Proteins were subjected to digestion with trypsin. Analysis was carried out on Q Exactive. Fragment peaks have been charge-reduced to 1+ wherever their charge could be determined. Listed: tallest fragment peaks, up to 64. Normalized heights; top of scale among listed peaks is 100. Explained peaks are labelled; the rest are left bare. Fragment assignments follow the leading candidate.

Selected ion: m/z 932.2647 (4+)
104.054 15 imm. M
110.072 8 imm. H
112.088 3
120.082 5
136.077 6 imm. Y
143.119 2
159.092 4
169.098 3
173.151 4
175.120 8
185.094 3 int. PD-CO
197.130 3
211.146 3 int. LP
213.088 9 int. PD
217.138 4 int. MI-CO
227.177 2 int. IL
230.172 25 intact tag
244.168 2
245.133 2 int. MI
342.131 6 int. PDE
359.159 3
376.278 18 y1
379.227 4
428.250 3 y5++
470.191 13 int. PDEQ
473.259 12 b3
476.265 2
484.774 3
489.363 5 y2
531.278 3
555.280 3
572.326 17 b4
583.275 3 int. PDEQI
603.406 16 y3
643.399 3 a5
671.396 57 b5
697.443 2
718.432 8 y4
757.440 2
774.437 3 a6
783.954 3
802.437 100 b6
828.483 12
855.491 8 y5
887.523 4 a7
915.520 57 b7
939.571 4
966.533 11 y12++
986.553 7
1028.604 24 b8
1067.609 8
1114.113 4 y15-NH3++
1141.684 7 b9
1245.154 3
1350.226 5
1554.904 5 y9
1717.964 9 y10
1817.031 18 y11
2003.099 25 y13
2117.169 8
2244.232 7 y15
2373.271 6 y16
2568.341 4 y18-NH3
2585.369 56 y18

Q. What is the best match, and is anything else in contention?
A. [TMT6plex]-GADVVMILLPDEQIADVYK[TMT6plex]NEVHDNIK[TMT6plex]
Probability correct: 99%